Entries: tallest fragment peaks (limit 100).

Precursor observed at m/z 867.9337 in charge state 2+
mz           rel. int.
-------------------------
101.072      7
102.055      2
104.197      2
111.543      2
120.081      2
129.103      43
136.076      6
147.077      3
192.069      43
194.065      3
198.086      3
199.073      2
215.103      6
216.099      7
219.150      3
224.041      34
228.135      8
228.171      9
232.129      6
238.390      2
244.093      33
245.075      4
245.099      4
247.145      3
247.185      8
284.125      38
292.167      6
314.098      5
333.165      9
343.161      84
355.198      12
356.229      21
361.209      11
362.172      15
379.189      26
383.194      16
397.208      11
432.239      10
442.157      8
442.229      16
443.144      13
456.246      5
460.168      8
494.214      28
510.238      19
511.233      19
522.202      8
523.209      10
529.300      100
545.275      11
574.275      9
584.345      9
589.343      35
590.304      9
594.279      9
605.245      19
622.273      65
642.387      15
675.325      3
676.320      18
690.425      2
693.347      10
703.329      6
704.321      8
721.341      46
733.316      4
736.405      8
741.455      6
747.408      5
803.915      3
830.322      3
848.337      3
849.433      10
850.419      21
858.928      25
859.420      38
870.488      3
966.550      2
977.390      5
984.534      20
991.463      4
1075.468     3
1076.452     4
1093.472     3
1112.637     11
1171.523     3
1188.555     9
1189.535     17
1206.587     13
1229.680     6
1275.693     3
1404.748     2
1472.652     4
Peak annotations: 361.209 = y3 +DVK, 432.239 = y4 +A, 529.300 = y5 +P, 642.387 = y6 +L, 741.455 = y7 +V, 870.488 = y8 +E, 984.534 = y9 +N, 1112.637 = y10 +K, 1275.693 = y11 +Y, 1404.748 = y12 +E, 803.915 = y14++ +SD, 216.099 = b2 +QS, 460.168 = b4 +DE, 1093.472 = b9, 1206.587 = b10 +L, 129.103 = y1-H2O, 228.171 = y2-H2O, 198.086 = b2-H2O, 199.073 = b2-NH3, 314.098 = b3-NH3, 442.157 = b4-H2O, 443.144 = b4-NH3, 733.316 = b6-H2O, 848.337 = b7-NH3, 977.390 = b8-NH3, 1075.468 = b9-H2O, 1076.452 = b9-NH3, 1188.555 = b10-H2O, 1189.535 = b10-NH3, 1472.652 = b13-NH3, 101.072 = a1, 858.928 = prec-H2O++, 859.420 = prec-NH3++, 284.125 = PAD internal, 343.161 = NEV internal, 383.194 = PADV internal, 397.208 = LPAD internal, 456.246 = NEVL internal, 102.055 = imm(E), 136.076 = imm(Y)
Top hit: QSDEYKNEVLPADVK, probability 0.99
Modifications: none; Calculated mass: 1733.8472 Da; Cleavages seen: 12 of 14; Species: Bacillus subtilis; Measured neutral mass: 1733.853 Da; Order taken from the database: D13-K15

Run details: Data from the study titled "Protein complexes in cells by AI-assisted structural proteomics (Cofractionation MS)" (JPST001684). The sample was sourced from Bacillus subtilis subsp. subtilis str. 168. Recorded for this sample: strain: 168. Cleaved with trypsin. The mass spectrometer used for acquisition was Q Exactive.